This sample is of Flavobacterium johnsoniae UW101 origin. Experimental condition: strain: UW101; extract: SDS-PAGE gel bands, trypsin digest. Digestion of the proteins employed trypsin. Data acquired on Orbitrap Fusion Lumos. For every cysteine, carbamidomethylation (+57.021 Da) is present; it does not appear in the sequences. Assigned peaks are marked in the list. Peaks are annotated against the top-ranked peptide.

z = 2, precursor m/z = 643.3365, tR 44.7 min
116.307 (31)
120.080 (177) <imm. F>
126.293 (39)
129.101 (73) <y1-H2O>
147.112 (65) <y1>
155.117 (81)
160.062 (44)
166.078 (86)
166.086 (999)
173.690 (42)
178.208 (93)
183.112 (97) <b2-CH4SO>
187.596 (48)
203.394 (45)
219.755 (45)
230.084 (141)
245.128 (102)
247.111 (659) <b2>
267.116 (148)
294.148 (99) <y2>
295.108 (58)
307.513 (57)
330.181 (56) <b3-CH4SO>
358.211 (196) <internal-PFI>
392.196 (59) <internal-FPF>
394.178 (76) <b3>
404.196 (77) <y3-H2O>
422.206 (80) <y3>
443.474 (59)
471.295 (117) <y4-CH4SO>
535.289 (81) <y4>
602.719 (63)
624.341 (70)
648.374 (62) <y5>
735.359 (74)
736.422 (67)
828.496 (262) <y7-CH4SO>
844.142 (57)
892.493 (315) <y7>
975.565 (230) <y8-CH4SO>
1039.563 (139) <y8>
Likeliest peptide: VM[Oxidation]FPFIIQM[Oxidation]K
Confidence: 99%
Other possibilities: none
Chemical formula: C61H96N12O14S2; Precursor error: -2.0 ppm; Species: Flavobacterium johnsoniae; Order not fixed by the main ion series: V1-M2, P4-F5